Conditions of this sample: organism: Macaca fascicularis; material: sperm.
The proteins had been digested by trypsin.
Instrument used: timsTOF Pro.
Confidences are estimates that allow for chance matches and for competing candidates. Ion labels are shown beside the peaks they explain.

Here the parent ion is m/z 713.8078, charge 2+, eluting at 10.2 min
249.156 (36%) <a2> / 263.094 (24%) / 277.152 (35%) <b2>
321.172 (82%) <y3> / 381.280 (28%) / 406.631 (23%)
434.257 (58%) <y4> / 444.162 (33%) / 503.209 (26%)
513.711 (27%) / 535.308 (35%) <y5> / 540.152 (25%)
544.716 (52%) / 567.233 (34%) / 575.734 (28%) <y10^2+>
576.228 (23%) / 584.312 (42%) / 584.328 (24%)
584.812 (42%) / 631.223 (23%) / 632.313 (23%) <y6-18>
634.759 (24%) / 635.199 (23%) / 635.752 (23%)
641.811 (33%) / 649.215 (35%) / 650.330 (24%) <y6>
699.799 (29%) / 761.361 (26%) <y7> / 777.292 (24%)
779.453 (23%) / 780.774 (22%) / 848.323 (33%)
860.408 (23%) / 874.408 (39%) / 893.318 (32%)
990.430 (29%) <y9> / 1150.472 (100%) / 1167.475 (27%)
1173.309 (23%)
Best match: YIC(+57.02)DNQ(-17.03)DTISSK (long shot) / YIC(+57.02)DN(-17.03)QDTISSK (long shot)
The doubt is over which residue is modified.
Observed mass: 1425.601 Da